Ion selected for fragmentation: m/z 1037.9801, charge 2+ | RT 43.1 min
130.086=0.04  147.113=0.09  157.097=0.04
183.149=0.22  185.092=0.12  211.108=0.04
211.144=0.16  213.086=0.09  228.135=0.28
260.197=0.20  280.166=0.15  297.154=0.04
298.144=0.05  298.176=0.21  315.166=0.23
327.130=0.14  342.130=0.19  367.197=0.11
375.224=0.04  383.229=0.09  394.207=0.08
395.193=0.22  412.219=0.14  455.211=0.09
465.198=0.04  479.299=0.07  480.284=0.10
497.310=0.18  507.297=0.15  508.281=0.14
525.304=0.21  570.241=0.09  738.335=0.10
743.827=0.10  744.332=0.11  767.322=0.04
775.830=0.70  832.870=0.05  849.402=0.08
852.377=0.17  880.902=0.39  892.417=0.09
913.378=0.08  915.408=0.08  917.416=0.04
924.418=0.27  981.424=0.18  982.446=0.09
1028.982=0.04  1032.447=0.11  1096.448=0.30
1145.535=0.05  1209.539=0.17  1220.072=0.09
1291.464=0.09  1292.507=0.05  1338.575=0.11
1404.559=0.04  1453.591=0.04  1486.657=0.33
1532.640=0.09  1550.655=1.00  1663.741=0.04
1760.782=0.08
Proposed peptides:
#1 LNSPLPDEIDENSM[+15.9949]EDIK	98%
Modifications: oxidation on M14
Molecular formula: C86H139N21O36S
Precursor error: +2.1 ppm
Organism: Homo sapiens
Observed mass: 2073.946 Da
Fragment matches: y1-NH3 130.086; y1 147.113; int SP-CO 157.097; int PL-CO 183.149; int SP 185.092; b2-NH3 211.108; int PL 211.144; int PD 213.086; b2 228.135; y2 260.197; int SPL-H2O 280.166; b3-H2O 297.154; b3-NH3 298.144; int SPL 298.176; b3 315.166; int PDE 342.130; y3 375.224; b4-H2O 394.207; b4-NH3 395.193; b4 412.219; int LPDE 455.211; a5 497.310; b5-H2O 507.297; b5-NH3 508.281; b5 525.304; int PDEID 570.241; y6 738.335; y13-CH4SO++ 743.827; y13-CH4SO++ 13C 744.332; y13-NH3++ 767.322; y13++ 775.830; b8-NH3 849.402; y7 852.377; y15++ 880.902; y16-CH4SO++ 892.417; y16-H2O++ 915.408; y16++ 924.418; y8 981.424; prec-H2O++ 1028.982; y9-CH4SO 1032.447; y9 1096.448; y10-CH4SO 1145.535; y10 1209.539; y11 1338.575; y12 1453.591; y13-CH4SO 1486.657; y13-H2O 1532.640; y13 1550.655; y14 1663.741; y15 1760.782

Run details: The sample was prepared from Homo sapiens. Fragment ions were generated by HCD.